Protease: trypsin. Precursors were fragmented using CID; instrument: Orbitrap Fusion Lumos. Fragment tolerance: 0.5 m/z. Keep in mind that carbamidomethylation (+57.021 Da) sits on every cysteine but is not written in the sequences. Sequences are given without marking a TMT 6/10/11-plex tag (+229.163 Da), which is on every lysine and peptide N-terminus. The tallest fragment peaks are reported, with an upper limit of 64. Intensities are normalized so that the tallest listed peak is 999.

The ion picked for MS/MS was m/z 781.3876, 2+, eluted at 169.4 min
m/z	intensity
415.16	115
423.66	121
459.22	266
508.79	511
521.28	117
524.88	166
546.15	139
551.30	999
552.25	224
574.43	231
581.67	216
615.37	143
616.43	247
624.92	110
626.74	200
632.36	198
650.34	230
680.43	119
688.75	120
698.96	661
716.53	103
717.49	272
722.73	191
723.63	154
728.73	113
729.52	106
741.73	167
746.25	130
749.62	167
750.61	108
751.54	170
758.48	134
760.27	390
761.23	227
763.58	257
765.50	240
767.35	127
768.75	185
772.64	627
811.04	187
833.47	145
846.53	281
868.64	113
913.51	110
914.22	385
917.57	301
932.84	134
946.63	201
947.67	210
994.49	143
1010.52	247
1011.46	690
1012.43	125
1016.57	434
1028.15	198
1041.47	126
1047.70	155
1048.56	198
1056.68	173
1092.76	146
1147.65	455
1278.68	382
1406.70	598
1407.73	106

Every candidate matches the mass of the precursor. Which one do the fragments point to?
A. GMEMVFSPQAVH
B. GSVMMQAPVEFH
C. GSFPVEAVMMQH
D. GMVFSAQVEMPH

Option: C; peptide: GSFPVEAVMMQH. Matching b and y ions: 3 for A, 2 for B, 13 for C and 3 for D.

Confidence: 0.99
What each peak is:
- 415.16: y3
- 546.15: y4
- 1041.47: y9
- 717.49: b5
- 846.53: b6
- 917.57: b7
- 1016.57: b8
- 1147.65: b9
- 1278.68: b10
- 1406.70: b11
- 521.28: b3 or y9++
- 772.64: precursor-H2O++
- 1407.73: b11 isotope